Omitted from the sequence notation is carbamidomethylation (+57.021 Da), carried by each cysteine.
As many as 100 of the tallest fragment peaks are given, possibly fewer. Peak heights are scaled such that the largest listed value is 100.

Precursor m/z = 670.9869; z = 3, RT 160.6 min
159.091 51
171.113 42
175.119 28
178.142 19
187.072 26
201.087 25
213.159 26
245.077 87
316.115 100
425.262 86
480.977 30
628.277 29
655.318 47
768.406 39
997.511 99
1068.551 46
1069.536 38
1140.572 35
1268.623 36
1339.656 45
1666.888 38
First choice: VADEAWAEAATQLDDHLR
ID confidence: firm, 99%
Mods: none
Elemental formula: C86H131N25O31
Calculated monoisotopic mass: 2009.9443 Da
Mass error: -2.7 ppm
Share of listed intensity explained: 78%
Species: Pseudomonas aeruginosa
Observed mass: 2009.939 Da
Annotation:
159.09  Imm-W
171.11  b2
175.12  y1
187.07  AD internal
201.09  EA internal
245.08  DE internal
316.12  ADE internal
425.26  y3
655.32  y5
768.41  y6
997.51  y8
1068.55  y9
1268.62  y11
1339.66  y12

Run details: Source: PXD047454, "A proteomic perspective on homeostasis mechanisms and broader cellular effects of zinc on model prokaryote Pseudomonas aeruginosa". Sample organism: Pseudomonas aeruginosa PAO1. Sample conditions: material: cells; medium: M9 minimal medium; time: 16 h (mid-log phase). Cleaved with trypsin. Instrument | Q Exactive.